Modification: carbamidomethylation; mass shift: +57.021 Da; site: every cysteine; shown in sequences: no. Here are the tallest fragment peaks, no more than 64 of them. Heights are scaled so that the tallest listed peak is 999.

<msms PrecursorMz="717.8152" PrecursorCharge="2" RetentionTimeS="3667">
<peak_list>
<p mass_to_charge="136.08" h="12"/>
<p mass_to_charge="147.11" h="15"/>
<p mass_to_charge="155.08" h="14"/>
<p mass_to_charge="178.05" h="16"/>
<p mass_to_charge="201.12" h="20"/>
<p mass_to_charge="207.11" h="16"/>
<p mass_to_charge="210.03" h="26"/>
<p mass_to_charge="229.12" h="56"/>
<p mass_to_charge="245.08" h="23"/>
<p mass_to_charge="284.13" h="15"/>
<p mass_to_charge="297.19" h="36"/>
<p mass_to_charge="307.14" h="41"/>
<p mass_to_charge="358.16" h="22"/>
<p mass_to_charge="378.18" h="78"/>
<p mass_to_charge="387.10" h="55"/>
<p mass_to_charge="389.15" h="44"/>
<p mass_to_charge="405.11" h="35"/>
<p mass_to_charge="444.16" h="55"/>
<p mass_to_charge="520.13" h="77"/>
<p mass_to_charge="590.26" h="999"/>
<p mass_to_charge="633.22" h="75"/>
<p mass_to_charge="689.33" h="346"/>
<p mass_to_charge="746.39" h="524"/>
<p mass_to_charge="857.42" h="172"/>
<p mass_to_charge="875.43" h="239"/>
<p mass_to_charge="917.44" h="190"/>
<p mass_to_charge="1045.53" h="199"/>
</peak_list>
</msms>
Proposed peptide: IDECDIVPDACK
Confidence in the match: 99%
Mods: only the fixed ones
Elemental formula: C58H95N15O23S2
Matched intensity: 62%
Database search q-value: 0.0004
Protein match: EGF-containing fibulin-like extracellular matrix protein 1 (EFEMP1, Q12805)
Protein's organism: Homo sapiens
Marked peaks:
* 147.11 = y(1)
* 201.12 = a(2)
* 229.12 = b(2)
* 245.08 = internal-DE
* 284.13 = internal-PDA
* 307.14 = y(2)
* 358.16 = b(3)
* 378.18 = y(3)
* 387.10 = internal-DEC-H2O
* 405.11 = internal-DEC
* 444.16 = internal-PDAC
* 520.13 = internal-DECD
* 590.26 = y(5)
* 633.22 = b(5)
* 689.33 = y(6)
* 917.44 = y(8)

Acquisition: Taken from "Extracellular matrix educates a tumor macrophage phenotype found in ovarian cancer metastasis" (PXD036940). Organism: Homo sapiens. Conditions of this sample: clinical group: ovarian cancer metastasis; extract: ECM enrichment, urea solubilization, trypsin digest. Digestion: trypsin. Instrument: Q Exactive.